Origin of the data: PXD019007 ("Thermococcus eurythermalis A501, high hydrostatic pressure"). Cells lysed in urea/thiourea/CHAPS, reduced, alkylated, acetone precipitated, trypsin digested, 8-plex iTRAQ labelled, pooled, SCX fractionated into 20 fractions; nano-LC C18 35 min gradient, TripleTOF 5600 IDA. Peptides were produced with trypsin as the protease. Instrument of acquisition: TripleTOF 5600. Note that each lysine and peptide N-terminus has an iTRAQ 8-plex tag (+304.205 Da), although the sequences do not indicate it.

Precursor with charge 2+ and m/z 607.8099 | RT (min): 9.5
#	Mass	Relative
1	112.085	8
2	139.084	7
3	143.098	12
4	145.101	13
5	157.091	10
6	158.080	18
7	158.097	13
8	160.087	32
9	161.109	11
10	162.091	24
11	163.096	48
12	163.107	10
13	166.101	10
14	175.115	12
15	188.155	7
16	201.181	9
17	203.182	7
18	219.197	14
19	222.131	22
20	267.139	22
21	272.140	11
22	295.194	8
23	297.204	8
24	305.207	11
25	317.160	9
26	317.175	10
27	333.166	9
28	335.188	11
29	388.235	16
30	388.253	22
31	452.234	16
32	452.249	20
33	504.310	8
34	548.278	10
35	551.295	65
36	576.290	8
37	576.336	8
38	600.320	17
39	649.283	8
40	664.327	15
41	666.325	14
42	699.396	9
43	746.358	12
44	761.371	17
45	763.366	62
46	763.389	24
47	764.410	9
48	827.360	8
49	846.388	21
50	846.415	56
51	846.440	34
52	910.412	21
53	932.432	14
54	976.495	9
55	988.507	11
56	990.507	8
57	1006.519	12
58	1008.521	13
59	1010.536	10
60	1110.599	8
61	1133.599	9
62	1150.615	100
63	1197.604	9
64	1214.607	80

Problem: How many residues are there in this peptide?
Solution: Residue count: 7.

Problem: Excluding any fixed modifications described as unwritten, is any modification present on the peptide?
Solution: Yes, it carries oxidation on M1.

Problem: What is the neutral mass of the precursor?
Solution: In daltons, 1213.605, from (m/z − 1.00728) × 2.

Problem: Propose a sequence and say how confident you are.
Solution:
1. M[Oxidation]PDVYNR	confident, 98%

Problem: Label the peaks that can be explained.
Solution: {"y2-NH3": 272.140, "y3": 452.234, "b1": 452.249, "y4": 551.295, "y5-NH3": 649.283, "b3": 664.327, "y5": 666.325, "b4-CH4SO": 699.396, "y6-NH3": 746.358, "y6": 763.366, "b4": 763.389}